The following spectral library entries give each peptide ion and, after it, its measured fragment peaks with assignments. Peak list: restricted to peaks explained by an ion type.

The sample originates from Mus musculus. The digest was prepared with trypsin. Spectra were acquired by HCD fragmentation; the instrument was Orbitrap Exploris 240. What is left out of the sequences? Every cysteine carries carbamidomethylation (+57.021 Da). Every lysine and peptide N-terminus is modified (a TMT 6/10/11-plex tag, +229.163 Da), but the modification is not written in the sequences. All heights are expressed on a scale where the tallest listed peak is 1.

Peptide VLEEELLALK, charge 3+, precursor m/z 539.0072
157.133 [0.09][int(LA-CO)] 185.128 [0.03][int(LA)] 199.180 [0.02][int(LL-CO)] 227.176 [0.02][int(LL)]
230.170 [0.23][intact tag] 241.082 [0.02][int(EE-H2O)] 245.183 [0.01][y2++] 259.092 [0.03][int(EE)]
301.243 [0.03][a1] 329.238 [0.08][b1] 376.275 [0.65][y1] 442.322 [0.12][b2]
489.359 [0.49][y2] 543.369 [0.01][a3] 560.396 [0.55][y3] 571.365 [0.20][b3]
672.412 [0.05][a4] 673.480 [0.19][y4] 682.398 [0.01][b4-H2O] 700.407 [0.34][b4]
801.454 [0.13][a5] 811.436 [0.02][b5-H2O] 829.449 [1.00][b5] 914.537 [0.07][a6]
942.533 [0.38][b6] 1055.617 [0.03][b7] 1126.653 [0.02][b8]
Confidence: 99%

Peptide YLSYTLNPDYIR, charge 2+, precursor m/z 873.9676
136.076 [0.20][immonium Y] 158.092 [0.06][y1-NH3] 175.119 [0.45][y1] 213.087 [0.21][int(PD)]
230.170 [1.00][intact tag] 271.176 [0.06][y2-NH3] 327.130 [0.24][int(NPD)] 365.239 [0.25][a1]
376.150 [0.16][int(PDY)] 393.234 [0.50][b1] 434.240 [0.06][y3-NH3] 451.266 [0.72][y3]
478.323 [0.08][a2] 506.317 [0.25][b2] 593.350 [0.27][b3] 646.319 [0.15][y5-NH3]
663.343 [0.17][y5] 728.418 [0.07][a4] 738.402 [0.06][b4-H2O] 756.413 [0.19][b4]
760.362 [0.09][y6-NH3] 777.389 [0.08][y6] 839.449 [0.10][b5-H2O] 857.461 [0.34][b5]
890.474 [0.07][y7] 952.534 [0.09][b6-H2O] 970.545 [0.18][b6] 991.519 [0.14][y8]
1056.594 [0.06][a7] 1084.588 [0.30][b7] 1154.584 [0.13][y9] 1241.616 [0.35][y10]
1296.668 [0.16][b9] 1354.700 [0.33][y11]
Confidence: 99%

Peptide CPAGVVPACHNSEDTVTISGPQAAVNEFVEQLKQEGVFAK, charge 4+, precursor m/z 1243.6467
110.071 [0.28][immonium H] 120.081 [0.11][immonium F] 226.119 [0.12][int(PQ)] 230.170 [0.30][intact tag]
297.156 [0.07][int(PQA)] 362.205 [0.15][a1] 376.276 [0.24][y1] 390.200 [0.49][b1]
447.313 [0.13][y2] 558.290 [0.10][b3] 594.381 [0.22][y3] 615.312 [0.10][b4]
639.817 [0.08][b10++] 686.386 [0.12][a5] 696.837 [0.19][b11++] 714.380 [0.51][b5]
740.355 [0.10][b12++] 740.855 [0.11][b12++ iso1] 750.468 [0.26][y5] 803.489 [0.08][y10++]
804.876 [0.09][b13++] 813.448 [1.00][b6] 862.389 [0.40][b14++] 868.011 [0.08][y11++]
879.515 [0.14][y6] 903.907 [0.36][b15-H2O++] 912.911 [0.17][b15++] 953.442 [0.08][b16-H2O++]
953.942 [0.14][b16-NH3++] 962.444 [0.15][b16++] 981.536 [0.15][b8] 991.078 [0.08][y13++]
991.580 [0.14][y13++ iso1] 1003.965 [0.50][b17-H2O++] 1007.571 [0.14][y7] 1012.968 [0.13][b17++]
1060.508 [0.08][b18-H2O++] 1112.623 [0.18][y15++] 1141.567 [0.26][b9] 1162.158 [0.13][y16++]
1197.676 [0.11][y17++] 1233.196 [0.12][y18++] 1345.751 [0.22][y20++] 1364.831 [0.08][y8]
1374.259 [0.15][y21++] 1417.772 [0.28][y22++] 1524.840 [0.11][y24++] 1525.345 [0.25][y24++ iso1]
1735.012 [0.09][y11]
Confidence: 99%

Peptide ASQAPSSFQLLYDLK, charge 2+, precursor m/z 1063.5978
120.081 [0.10][immonium F] 136.076 [0.10][immonium Y] 216.097 [0.04][int(SQ)] 230.170 [0.81][intact tag]
273.212 [0.14][a1] 276.134 [0.04][int(FQ)] 301.207 [0.27][b1] 360.244 [0.06][a2]
376.275 [0.44][y1] 388.239 [0.24][b2] 488.303 [0.23][a3] 489.359 [1.00][y2]
498.287 [0.09][b3-H2O] 516.297 [0.84][b3] 547.251 [0.13][int(PSSFQ)] 559.339 [0.33][a4]
587.334 [0.84][b4] 604.386 [0.28][y3] 660.335 [0.11][int(PSSFQL)] 767.449 [0.36][y4]
771.418 [0.10][b6] 830.455 [0.07][a7] 840.442 [0.07][b7-H2O] 858.451 [0.18][b7]
880.533 [0.27][y5] 977.526 [0.08][a8] 987.514 [0.04][b8-H2O] 993.618 [0.18][y6]
1005.521 [0.13][b8] 1054.592 [0.07][precursor-H2O++] 1105.577 [0.05][a9] 1121.675 [0.11][y7]
1133.579 [0.27][b9] 1218.668 [0.05][a10] 1246.661 [0.21][b10] 1268.739 [0.07][y8]
1355.780 [0.06][y9] 1359.746 [0.17][b11] 1442.807 [0.06][y10] 1522.815 [0.07][b12]
1539.860 [0.39][y11] 1610.902 [0.09][y12] 1637.838 [0.23][b13] 1825.985 [0.04][y14]
Confidence: 99%